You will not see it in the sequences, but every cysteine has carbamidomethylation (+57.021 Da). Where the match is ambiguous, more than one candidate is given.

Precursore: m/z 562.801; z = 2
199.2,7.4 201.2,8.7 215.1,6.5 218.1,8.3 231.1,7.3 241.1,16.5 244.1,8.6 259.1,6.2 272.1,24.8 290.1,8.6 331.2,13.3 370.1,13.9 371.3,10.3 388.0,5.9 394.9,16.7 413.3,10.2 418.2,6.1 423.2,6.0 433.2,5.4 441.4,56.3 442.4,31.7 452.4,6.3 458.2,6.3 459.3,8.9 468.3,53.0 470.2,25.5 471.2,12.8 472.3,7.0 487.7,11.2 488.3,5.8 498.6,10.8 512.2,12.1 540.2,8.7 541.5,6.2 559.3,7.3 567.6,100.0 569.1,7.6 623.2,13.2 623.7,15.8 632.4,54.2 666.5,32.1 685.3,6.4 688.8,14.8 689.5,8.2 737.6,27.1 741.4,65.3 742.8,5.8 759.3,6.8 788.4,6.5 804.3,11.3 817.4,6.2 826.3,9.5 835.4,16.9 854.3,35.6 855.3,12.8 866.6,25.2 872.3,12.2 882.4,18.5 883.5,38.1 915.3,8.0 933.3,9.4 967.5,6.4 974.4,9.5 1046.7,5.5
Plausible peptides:
1. EEEAVVPVPR 99%
PTMs: none
Molecular formula: C49H81N13O17
Theoretical neutral mass: 1123.5873 Da
Bond coverage: 7 of 9
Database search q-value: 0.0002
Precursor neutral mass: 1123.587 Da
Fragment assignments: y2 272.1, y4 468.3, y5 567.6, y6 666.5, y7 737.6, y8 866.6, y9^2+ 498.6, b2 259.1, b3 388.0, b4 459.3, b2-H2O 241.1, b3-H2O 370.1, b4-H2O 441.4, b5-H2O 540.2, b8-H2O 835.4, a2 231.1

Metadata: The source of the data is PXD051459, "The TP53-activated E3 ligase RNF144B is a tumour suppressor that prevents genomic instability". The material is from Mus musculus. Sample details: material: oncogene-expressing (E1A, HRas G12V) mouse embryonic fibroblasts; genotype: control shRNA (Renilla); medium: DMEM with 10% FBS. Digest: trypsin. Spectra were recorded on Orbitrap Eclipse using HCD fragmentation. The fragment scans are low resolution (about ±0.5 m/z).